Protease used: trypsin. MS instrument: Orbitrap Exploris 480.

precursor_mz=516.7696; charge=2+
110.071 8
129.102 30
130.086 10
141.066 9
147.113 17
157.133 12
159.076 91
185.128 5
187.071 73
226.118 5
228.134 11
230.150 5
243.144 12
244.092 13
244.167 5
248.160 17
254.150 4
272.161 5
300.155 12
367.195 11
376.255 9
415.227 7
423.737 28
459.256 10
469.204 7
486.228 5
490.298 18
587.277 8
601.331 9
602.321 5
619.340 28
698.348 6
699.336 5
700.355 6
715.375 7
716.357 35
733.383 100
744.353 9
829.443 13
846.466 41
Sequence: DAIDRK(cm)EK
Reliability: 0.65
Peak annotations: 733.383 (y5) | 159.076 (a2) | 187.071 (b2) | 846.466 (y6) | 716.357 (y5-NH3) | 129.102 (y1-H2O) | 423.737 (y6++) | 147.113 (y1) | 829.443 (y6-NH3) | 157.133 (internal AI-CO) | 300.155 (b3) | 367.195 (y5++) | 130.086 (y1-NH3) | 459.256 (y7++) | 601.331 (y4-NH3) | 587.277 (internal DRK(cm)E) | 415.227 (y6-NH3++) | 715.375 (y5-H2O) | 185.128 (internal AI) | 272.161 (a3)